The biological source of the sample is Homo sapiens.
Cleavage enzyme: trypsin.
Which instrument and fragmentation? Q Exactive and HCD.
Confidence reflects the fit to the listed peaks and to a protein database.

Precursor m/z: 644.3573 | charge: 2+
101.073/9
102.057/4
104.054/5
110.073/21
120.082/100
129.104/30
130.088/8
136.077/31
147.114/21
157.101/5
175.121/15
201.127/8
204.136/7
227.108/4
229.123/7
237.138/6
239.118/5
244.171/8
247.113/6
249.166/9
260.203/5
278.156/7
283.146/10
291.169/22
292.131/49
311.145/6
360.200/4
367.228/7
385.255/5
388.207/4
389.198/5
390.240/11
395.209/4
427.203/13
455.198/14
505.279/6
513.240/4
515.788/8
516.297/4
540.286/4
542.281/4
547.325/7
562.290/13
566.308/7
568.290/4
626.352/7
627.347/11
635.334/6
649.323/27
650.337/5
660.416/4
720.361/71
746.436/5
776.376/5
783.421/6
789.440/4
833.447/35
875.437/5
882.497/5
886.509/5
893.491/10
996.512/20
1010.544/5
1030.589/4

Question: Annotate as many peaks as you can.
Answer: F immonium at 120.08 | a2 at 129.10 | y1 at 147.11 | H immonium at 110.07 | b10-H2O^2 at 562.29 | y7 at 893.49 | Q immonium at 101.07 | y1-NH3 at 130.09 | y8^2 at 515.79 | y2 at 278.16 | y9^2 at 566.31 | precursor-H2O^2 at 635.33 | y4 at 505.28 | b7 at 783.42 | M immonium at 104.05 | b9 at 1010.54 | b8 at 882.50 | y6 at 746.44 | b2 at 157.10 | b5 at 542.28 | b4 at 395.21 | y3-H2O at 388.21

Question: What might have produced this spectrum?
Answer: GVTHFQLVQMK
Probability: 99%

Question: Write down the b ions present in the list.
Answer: b2, b4, b5, b7, b8 and b9.

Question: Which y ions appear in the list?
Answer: y1, y2, y4, y6, y7, y8 and y9.

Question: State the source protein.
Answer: Golgi apparatus protein 1 (GLG1, Q92896), residues 737 to 747.

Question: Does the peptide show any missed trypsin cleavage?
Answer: There are none.